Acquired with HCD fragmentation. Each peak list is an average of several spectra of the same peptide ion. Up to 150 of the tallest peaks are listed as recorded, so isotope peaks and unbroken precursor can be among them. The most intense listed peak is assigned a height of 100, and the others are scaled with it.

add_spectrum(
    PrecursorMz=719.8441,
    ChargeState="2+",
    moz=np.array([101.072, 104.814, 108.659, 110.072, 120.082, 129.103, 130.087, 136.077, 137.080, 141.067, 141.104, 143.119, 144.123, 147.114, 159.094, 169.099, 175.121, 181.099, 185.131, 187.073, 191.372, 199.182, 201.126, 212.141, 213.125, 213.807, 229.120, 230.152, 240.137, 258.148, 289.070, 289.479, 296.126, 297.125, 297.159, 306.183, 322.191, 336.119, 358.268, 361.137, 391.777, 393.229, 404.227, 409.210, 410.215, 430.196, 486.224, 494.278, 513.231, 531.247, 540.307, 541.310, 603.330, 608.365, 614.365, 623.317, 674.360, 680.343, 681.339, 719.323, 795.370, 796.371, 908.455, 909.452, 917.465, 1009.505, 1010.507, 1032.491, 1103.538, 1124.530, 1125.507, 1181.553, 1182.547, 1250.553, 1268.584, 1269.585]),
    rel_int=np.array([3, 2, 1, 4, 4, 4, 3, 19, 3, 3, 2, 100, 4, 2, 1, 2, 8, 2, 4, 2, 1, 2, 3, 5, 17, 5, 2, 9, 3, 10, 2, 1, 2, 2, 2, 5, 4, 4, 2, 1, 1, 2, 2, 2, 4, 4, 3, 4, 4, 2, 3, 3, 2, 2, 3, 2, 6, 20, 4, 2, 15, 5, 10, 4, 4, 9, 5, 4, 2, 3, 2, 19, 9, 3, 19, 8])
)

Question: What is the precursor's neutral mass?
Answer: Applying (m/z − 1.00728) × 2 yields 1437.674 Da.

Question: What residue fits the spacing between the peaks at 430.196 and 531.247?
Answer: It works out to 101.051, which fits threonine (T) (residue mass 101.048).

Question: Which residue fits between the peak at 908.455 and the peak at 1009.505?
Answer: The gap amounts to 101.050; the matching residue is threonine (T) at residue mass 101.048.

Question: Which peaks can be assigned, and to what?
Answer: 175.121 = y1 +R, 322.191 = y2 +F, 393.229 = y3 +A, 494.278 = y4 +T, 623.317 = y5 +E, 680.343 = y6 +G, 795.370 = y7 +D, 908.455 = y8 +L, 1009.505 = y9 +T, 1124.530 = y10 +D, 1181.553 = y11 +G, 1268.584 = y12 +S, 258.148 = b2 +[+57.0215]-LS, 430.196 = b4 +GD, 531.247 = b5 +T, 240.137 = b2-H2O, 297.159 = b3-H2O, 513.231 = b5-H2O, 143.119 = a1, 230.152 = a2, 187.073 = int GE, 201.126 = int LD-CO, 229.120 = int LD, 361.137 = int SGDT, 120.082 = F immonium, 144.123 = a1 isotope, 681.339 = y6 isotope, 796.371 = y7 isotope, 909.452 = y8 isotope, 1010.507 = y9 isotope, 1182.547 = y11 isotope, 1269.585 = y12 isotope

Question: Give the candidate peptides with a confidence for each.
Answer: [+57.0215]-LSGDTLDGETAFR
Match confidence: 99%

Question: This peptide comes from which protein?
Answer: Alanine--tRNA ligase (alaS, P00957), residues 385 to 397.

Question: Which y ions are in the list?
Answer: y1, y2, y3, y4, y5, y6, y7, y8, y9, y10, y11 and y12.

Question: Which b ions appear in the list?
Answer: b2, b4 and b5.